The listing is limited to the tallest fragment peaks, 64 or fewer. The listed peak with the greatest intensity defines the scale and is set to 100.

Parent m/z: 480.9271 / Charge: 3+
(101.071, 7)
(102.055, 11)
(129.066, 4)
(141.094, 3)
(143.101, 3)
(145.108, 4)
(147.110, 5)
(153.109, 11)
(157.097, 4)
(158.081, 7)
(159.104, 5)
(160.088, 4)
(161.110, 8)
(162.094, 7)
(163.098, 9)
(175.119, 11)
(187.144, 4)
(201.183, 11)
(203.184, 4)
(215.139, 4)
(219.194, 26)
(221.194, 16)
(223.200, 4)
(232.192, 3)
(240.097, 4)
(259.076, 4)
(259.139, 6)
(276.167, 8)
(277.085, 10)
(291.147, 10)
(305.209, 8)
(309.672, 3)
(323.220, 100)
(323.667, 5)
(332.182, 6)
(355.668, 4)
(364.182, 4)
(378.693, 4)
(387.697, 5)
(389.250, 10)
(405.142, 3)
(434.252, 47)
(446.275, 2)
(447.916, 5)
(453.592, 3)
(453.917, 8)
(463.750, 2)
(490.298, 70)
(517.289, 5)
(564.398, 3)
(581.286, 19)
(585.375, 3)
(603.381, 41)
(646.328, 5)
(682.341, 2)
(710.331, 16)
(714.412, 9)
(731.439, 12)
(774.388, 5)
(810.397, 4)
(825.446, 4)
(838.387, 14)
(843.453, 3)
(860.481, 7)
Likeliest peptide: (+304.21)-EM(+15.99)EQITITR [0.99]
Molecular formula: C53[13C]7H105N16[15N]O21S | Error: -0.1 ppm | Explained intensity: 52% | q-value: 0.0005 | Observed mass: 1439.759 Da
Labelled peaks:
* 175.119 = y1
* 276.167 = y2
* 389.250 = y3
* 490.298 = y4
* 603.381 = y5
* 731.439 = y6
* 860.481 = y7
* 434.252 = b1
* 581.286 = b2
* 710.331 = b3
* 838.387 = b4
* 259.139 = y2-NH3
* 585.375 = y5-H2O
* 714.412 = y6-NH3
* 843.453 = y7-NH3
* 517.289 = b2-CH4SO
* 774.388 = b4-CH4SO
* 682.341 = a3
* 810.397 = a4
* 187.144 = int. IT-CO
* 215.139 = int. IT
* 259.076 = int. M(+15.99)E-H2O
* 277.085 = int. M(+15.99)E
* 405.142 = int. M(+15.99)EQ
* 101.071 = immonium Q
* 102.055 = immonium E
* 305.209 = intact tag

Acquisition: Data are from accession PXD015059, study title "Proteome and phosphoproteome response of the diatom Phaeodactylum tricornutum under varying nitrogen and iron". This sample is of Phaeodactylum tricornutum origin. Experimental condition: material: cells. Enzyme: trypsin. The instrument was LTQ Orbitrap Velos.